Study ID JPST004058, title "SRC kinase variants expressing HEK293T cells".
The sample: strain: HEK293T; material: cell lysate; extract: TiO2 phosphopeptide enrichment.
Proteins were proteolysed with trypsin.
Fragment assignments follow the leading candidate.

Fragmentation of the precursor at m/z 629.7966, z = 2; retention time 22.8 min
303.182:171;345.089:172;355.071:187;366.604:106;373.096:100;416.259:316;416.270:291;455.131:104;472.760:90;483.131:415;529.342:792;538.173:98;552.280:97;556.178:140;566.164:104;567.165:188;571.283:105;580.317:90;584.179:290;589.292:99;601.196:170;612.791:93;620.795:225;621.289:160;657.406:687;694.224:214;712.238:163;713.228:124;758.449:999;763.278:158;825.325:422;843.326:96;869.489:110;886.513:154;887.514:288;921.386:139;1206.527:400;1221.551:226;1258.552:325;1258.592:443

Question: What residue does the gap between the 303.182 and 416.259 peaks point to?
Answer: The gap is 113.077, which matches leucine or isoleucine (L/I), residue mass 113.084.

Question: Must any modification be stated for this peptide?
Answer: Yes, the peptide bears phosphorylation on Y2.

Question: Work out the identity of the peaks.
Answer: 303.18 = y2 +QR; 416.26 = y3 +I; 529.34 = y4 +L; 657.41 = y5 +Q; 758.45 = y6 +T; 886.51 = y7 +Q; 843.33 = b6; 869.49 = y7-NH3; 355.07 = b2-H2O; 483.13 = b3-H2O; 584.18 = b4-H2O; 712.24 = b5-H2O; 713.23 = b5-NH3; 825.33 = b6-H2O; 345.09 = a2; 620.80 = precursor-H2O²⁺; 621.29 = precursor-NH3²⁺; 601.20 = internal Y(ph)QTQ

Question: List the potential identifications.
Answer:
* EY(ph)QTQLIQR (prob. 99%)

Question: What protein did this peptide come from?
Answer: Cytoplasmic dynein 1 heavy chain 1 (DYNC1H1, Q14204), residues 603 to 611.

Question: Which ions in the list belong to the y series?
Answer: y2, y3, y4, y5, y6 and y7.

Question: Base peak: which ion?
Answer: m/z 758.449 is assigned as y6, that is, the last 6 residues (TQLIQR), charge 1+.